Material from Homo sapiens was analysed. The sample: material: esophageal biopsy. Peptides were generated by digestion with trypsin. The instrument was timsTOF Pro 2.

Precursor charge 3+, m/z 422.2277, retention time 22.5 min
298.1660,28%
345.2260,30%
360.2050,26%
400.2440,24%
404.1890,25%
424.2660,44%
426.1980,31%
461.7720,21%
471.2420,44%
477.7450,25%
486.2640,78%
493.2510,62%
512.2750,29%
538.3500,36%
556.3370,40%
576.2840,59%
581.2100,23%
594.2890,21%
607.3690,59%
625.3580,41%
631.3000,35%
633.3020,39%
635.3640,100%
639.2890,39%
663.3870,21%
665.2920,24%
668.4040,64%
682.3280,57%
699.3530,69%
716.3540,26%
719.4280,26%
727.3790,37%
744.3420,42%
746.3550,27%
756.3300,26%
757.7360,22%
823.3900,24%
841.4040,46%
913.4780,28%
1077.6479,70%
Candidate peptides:
  RGPLPNHFNGR [0.99]
Chemical formula: C55H85N21O14
Monoisotopic mass: 1263.6585 Da
Mass error: +2.2 ppm
Share of listed intensity explained: 24%
Backbone bonds with an ion: 5 of 10
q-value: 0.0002
Protein: Beta/gamma crystallin domain-containing protein 1 (CRYBG1, Q9Y4K1)
Species: Homo sapiens
Neutral mass: 1263.661 Da
Order taken from the database: R1-P3, F8-R11
Fragment assignments:
b4: 424.27
y8^2: 477.75
y4: 493.25
a6: 607.37
b6: 635.36
y6: 744.34
y7: 841.40